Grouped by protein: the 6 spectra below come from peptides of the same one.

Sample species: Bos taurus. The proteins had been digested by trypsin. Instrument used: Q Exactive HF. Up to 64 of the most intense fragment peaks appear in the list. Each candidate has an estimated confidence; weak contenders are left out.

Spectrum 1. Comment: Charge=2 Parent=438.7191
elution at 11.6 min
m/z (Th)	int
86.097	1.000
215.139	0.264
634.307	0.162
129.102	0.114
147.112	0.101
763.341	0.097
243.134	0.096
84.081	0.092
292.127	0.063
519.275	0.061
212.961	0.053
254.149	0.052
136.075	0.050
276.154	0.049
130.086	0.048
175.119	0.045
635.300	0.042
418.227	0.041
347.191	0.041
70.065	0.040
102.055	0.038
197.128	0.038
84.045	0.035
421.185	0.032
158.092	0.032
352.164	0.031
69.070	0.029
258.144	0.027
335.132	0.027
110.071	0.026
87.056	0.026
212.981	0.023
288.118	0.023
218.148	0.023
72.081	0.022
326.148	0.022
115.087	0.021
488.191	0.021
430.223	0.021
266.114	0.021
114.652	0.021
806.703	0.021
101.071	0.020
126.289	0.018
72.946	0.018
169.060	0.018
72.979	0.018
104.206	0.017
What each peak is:
m/z 147.112: y1 +K
m/z 276.154: y2 +E
m/z 347.191: y3 +A
m/z 418.227: y4 +A
m/z 519.275: y5 +T
m/z 634.307: y6 +D
m/z 763.341: y7 +E
m/z 243.134: b2 +IE
m/z 129.102: y1-18
m/z 130.086: y1-17
m/z 258.144: y2-18
m/z 215.139: a2
m/z 288.118: int. DTA
m/z 84.045: imm E-18
m/z 84.081: imm K-17
m/z 86.097: imm L/I
m/z 102.055: imm E
Rank 1: IEDTAAEK (confidence 99%)

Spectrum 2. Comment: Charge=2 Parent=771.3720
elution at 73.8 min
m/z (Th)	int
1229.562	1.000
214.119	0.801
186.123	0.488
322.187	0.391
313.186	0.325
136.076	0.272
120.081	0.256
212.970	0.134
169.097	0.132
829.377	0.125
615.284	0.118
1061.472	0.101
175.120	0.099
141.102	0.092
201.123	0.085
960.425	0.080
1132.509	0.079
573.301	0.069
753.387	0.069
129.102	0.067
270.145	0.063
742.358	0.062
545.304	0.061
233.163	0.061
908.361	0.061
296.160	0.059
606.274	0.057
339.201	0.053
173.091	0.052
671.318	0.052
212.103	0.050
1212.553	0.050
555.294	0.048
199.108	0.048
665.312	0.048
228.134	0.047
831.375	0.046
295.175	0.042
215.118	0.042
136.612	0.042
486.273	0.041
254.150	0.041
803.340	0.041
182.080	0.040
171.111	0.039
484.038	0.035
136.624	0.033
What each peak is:
m/z 175.120: y1 +R
m/z 322.187: y2 +F
m/z 671.318: y5 +SFD
m/z 742.358: y6 +A
m/z 829.377: y7 +S
m/z 960.425: y8 +M
m/z 1061.472: y9 +T
m/z 1132.509: y10 +A
m/z 1229.562: y11 +P
m/z 615.284: y11^2
m/z 214.119: b2 +NV
m/z 313.186: b3 +V
m/z 606.274: y11-18^2
m/z 295.175: b3-18
m/z 296.160: b3-17
m/z 186.123: a2
m/z 141.102: int. PA-28
m/z 169.097: int. PA
m/z 173.091: int. AT
m/z 270.145: int. PAT
m/z 120.081: imm F
Rank 1: NVVPATMSASFDFR (confidence 99%)

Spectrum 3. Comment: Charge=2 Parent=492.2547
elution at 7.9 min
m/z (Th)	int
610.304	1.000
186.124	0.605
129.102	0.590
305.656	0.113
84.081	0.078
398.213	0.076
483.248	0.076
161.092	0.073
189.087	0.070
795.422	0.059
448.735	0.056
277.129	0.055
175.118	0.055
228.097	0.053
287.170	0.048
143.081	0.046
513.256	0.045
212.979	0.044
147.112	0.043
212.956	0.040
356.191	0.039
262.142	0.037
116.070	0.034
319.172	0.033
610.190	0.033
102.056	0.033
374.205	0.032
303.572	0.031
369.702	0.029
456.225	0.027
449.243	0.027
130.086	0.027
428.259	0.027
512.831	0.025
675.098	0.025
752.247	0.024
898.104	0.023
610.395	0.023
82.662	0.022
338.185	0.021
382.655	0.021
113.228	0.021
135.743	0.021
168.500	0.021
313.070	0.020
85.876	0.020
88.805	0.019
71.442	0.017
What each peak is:
m/z 175.118: y1 +R
m/z 319.172: y3 +GS
m/z 456.225: y4 +H
m/z 513.256: y5 +G
m/z 610.304: y6 +P
m/z 305.656: y6^2
m/z 369.702: y7^2 +K
m/z 795.422: y8 +G
m/z 398.213: y8^2
m/z 448.735: y9^2 +T
m/z 189.087: b2 +ST
m/z 374.205: b4 +GK
m/z 228.097: b3-18
m/z 356.191: b4-18
m/z 161.092: a2
m/z 483.248: prec-18^2
m/z 186.124: int. GK
m/z 287.170: int. TGK
m/z 84.081: imm K-17
Rank 1: STGKPGHGSR (confidence 99%)

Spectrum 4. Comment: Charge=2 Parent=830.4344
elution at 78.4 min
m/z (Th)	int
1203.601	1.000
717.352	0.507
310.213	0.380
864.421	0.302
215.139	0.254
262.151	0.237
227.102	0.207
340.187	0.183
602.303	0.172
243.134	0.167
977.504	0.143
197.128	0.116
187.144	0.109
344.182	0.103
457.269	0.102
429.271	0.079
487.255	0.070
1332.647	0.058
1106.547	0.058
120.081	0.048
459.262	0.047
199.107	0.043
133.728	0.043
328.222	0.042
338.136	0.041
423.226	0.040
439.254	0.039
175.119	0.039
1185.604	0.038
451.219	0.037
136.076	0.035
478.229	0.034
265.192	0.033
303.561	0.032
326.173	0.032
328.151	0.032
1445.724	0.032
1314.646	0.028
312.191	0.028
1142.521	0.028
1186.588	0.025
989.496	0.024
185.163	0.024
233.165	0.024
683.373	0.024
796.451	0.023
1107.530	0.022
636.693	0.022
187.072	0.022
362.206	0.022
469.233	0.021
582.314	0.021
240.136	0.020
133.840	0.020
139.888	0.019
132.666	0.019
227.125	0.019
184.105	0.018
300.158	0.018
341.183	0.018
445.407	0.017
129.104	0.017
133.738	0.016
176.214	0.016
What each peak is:
m/z 175.119: y1 +R
m/z 262.151: y2 +S
m/z 478.229: y4 +TD
m/z 717.352: y7 +PAA
m/z 864.421: y8 +F
m/z 977.504: y9 +I
m/z 1106.547: y10 +E
m/z 1203.601: y11 +P
m/z 602.303: y11^2
m/z 1332.647: y12 +E
m/z 1445.724: y13 +L
m/z 215.139: b2 +LT
m/z 328.222: b3 +L
m/z 457.269: b4 +E
m/z 796.451: b7 +PEI
m/z 1185.604: y11-18
m/z 1186.588: y11-17
m/z 1314.646: y12-18
m/z 197.128: b2-18
m/z 310.213: b3-18
m/z 439.254: b4-18
m/z 187.144: a2
m/z 429.271: a4
m/z 199.107: int. EP-28
m/z 227.102: int. EP
m/z 240.136: int. PAA
m/z 243.134: int. LE
m/z 326.173: int. TLE-18
m/z 340.187: int. LEP
m/z 341.183: int. PAAT
m/z 344.182: int. TLE
m/z 469.233: int. LEPE
m/z 487.255: int. PEIF
m/z 120.081: imm F
Rank 1: LTLEPEIFPAATDSR (confidence 99%)

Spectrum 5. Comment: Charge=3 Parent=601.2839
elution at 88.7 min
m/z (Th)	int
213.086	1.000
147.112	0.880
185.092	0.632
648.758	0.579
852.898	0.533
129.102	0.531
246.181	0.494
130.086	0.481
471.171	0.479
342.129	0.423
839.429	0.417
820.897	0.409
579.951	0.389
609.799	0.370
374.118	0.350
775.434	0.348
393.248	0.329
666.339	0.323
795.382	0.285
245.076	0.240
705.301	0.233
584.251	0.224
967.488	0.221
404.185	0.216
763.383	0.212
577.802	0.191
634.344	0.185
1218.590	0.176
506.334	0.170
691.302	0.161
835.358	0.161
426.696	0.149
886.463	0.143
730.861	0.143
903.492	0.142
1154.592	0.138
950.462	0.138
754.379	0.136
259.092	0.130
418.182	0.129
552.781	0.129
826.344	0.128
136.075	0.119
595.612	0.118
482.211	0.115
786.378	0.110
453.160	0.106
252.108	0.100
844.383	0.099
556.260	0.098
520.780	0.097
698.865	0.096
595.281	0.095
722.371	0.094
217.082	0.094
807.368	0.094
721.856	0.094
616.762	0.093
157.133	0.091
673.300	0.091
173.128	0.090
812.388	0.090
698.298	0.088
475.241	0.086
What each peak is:
m/z 147.112: y1 +K
m/z 246.181: y2 +V
m/z 393.248: y3 +F
m/z 506.334: y4 +L
m/z 839.429: y7 +GM[Oxidation]E
m/z 967.488: y8 +Q
m/z 552.781: y9^2 +H
m/z 1218.590: y11 +GG
m/z 609.799: y11^2
m/z 666.339: y12^2 +I
m/z 730.861: y13^2 +E
m/z 795.382: y14^2 +E
m/z 852.898: y15^2 +D
m/z 213.086: b2 +PD
m/z 342.129: b3 +E
m/z 471.171: b4 +E
m/z 584.251: b5 +I
m/z 698.298: b7 +GG
m/z 835.358: b8 +H
m/z 418.182: b8^2
m/z 482.211: b9^2 +Q
m/z 648.758: b12^2 +GM[Oxidation]E
m/z 705.301: b13^2 +L
m/z 129.102: y1-18
m/z 130.086: y1-17
m/z 775.434: y7-64
m/z 903.492: y8-64
m/z 950.462: y8-17
m/z 475.241: y8-18^2
m/z 520.780: y9-64^2
m/z 1154.592: y11-64
m/z 577.802: y11-64^2
m/z 634.344: y12-64^2
m/z 698.865: y13-64^2
m/z 721.856: y13-18^2
m/z 763.383: y14-64^2
m/z 786.378: y14-18^2
m/z 820.897: y15-64^2
m/z 844.383: y15-17^2
m/z 453.160: b4-18
m/z 185.092: a2
m/z 556.260: a5
m/z 579.951: prec-64^3
m/z 595.281: prec-18^3
m/z 595.612: prec-17^3
m/z 217.082: int. DE-28
m/z 245.076: int. DE
m/z 252.108: int. GGH
m/z 259.092: int. EE
m/z 374.118: int. DEE
Rank 1: PDEEIGGHQGM[Oxidation]ELFVK (confidence 99%)

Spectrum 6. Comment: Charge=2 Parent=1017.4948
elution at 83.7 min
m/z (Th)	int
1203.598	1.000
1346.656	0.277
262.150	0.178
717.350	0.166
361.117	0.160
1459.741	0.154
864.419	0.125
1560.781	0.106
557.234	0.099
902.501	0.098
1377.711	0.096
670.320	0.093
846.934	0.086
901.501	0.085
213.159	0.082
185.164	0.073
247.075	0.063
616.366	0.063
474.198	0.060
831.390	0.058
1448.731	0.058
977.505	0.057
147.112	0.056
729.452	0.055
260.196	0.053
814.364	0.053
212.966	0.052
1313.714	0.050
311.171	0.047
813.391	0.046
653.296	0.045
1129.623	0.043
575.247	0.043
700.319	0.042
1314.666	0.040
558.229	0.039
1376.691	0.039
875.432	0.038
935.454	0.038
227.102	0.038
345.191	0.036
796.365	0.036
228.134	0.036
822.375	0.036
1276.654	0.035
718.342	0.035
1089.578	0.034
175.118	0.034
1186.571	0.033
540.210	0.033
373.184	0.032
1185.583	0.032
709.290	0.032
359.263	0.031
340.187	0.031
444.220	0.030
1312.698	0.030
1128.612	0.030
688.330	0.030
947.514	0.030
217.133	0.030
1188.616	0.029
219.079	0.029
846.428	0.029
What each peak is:
m/z 175.118: y1 +R
m/z 262.150: y2 +S
m/z 717.350: y7
m/z 864.419: y8 +F
m/z 977.505: y9 +I
m/z 1203.598: y11 +PE
m/z 1346.656: y12 +E[Methyl]
m/z 1459.741: y13 +L
m/z 1560.781: y14 +T
m/z 247.075: b2 +DM
m/z 361.117: b3 +N
m/z 474.198: b4 +L
m/z 575.247: b5 +T
m/z 688.330: b6 +L
m/z 831.390: b7 +E[Methyl]
m/z 700.319: y7-17
m/z 1185.583: y11-18
m/z 1186.571: y11-17
m/z 557.234: b5-18
m/z 670.320: b6-18
m/z 814.364: b7-17
m/z 219.079: a2
m/z 227.102: int. PE
m/z 228.134: int. NL
m/z 340.187: int. PEI
Rank 1: DMNLTLE[Methyl]PEIFPAATDSR (confidence 90%)

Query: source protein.
N-acyl-aliphatic-L-amino acid amidohydrolase (ACY1, F1MR63).

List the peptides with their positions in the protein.
PDEEIGGHQGMELFVK (162-177), STGKPGHGSR (217-226), IEDTAAEK (228-235), NVVPATMSASFDFR (280-293), DMNLTLEPEIFPAATDSR (350-367), LTLEPEIFPAATDSR (353-367).

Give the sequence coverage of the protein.
Out of 425 residues, 66; that is 16%.